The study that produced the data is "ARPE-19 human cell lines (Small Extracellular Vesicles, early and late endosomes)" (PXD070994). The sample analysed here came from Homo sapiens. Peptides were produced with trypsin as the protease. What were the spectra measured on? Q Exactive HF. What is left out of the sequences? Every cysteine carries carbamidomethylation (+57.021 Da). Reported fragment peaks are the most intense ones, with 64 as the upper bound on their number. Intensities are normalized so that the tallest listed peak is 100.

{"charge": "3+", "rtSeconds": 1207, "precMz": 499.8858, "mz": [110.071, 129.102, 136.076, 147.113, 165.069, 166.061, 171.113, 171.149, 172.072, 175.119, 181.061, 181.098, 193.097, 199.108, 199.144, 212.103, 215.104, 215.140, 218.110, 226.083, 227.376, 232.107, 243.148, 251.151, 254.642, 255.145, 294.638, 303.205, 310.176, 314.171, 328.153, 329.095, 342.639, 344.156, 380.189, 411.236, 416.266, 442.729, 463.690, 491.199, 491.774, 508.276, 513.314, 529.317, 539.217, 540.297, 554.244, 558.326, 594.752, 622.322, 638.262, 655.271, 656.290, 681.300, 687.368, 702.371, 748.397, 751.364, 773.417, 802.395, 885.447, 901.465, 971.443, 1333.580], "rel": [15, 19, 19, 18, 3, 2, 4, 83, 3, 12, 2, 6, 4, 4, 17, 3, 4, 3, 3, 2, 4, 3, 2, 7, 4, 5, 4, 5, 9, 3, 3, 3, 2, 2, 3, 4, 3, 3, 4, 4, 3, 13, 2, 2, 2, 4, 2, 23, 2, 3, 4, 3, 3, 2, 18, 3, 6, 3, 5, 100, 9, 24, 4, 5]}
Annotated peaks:
129.102 y1-18
136.076 Y immonium
147.113 y1
110.071 H immonium
508.276 y4
310.176 y2
1333.580 y11-17
254.642 y4^2
971.443 y8
212.103 b2-64
751.364 y6
622.322 y5
Peptide: M[Oxidation]QNHGYENPTYK - 99%
Chemical formula: C64H92N18O22S; Theoretical neutral mass: 1496.6354 Da; Mass error: +0.1 ppm; Explained intensity: 21%; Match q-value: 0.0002; From protein: Amyloid beta precursor like protein 2 (APLP2, Q06481); Residues: 745-756; Organism: Homo sapiens; Precursor neutral mass: 1496.636 Da; Order not fixed by the main ion series: M1-H4, G5-Y6, P9-T10